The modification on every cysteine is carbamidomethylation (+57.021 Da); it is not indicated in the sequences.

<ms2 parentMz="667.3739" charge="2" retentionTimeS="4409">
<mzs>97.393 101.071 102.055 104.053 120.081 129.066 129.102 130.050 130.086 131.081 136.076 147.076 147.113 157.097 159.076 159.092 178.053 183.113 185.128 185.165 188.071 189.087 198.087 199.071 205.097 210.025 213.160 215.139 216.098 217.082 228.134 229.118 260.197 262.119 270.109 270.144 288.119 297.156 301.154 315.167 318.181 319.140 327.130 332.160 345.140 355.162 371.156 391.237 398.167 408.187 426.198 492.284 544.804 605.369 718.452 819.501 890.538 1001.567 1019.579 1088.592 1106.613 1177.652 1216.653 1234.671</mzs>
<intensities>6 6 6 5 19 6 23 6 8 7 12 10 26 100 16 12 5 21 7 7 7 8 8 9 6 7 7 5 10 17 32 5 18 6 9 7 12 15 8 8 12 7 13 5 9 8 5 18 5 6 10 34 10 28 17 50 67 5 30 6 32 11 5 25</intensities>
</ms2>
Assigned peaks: 147.113: y1, 260.197: y2, 391.237: y3, 492.284: y4, 605.369: y5, 718.452: y6, 819.501: y7, 890.538: y8, 1019.579: y9, 1106.613: y10, 1177.652: y11, 1234.671: y12, 157.097: b2, 228.134: b3, 315.167: b4, 130.086: y1-NH3, 1001.567: y9-H2O, 1088.592: y10-H2O, 544.804: y10-H2O++, 1216.653: y12-H2O, 297.156: b4-H2O, 426.198: b5-H2O, 129.102: a2, 101.071: GA-CO internal, 129.066: GA internal, 131.081: AS-CO internal, 159.076: AS internal, 189.087: SE-CO internal, 198.087: GAS-H2O internal, 199.071: SE-H2O internal, 215.139: TL internal, 216.098: GAS internal, 217.082: SE internal, 270.109: ASE-H2O internal, 288.119: ASE internal, 345.140: GASE internal, 102.055: imm E, 104.053: imm M
Sequence: VGASEATLLTMLK [0.99]
Calculated mass: 1332.7323 Da
Explained intensity: 77%
Bonds covered: 12 of 12
Source protein: Large ribosomal subunit protein uL10 (PLOB_00030034, A0ABN8NVA5)
Protein positions: 180-192
Taxon: Porites lobata
Measured neutral mass: 1332.733 Da

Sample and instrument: Source species: Porites lobata. Conditions of this sample: material: coral fragment; extract: host S9 post-mitochondrial protein fraction, tryptic digest. Protein digestion was performed with trypsin. MS2 spectra: HCD, acquired on Q Exactive.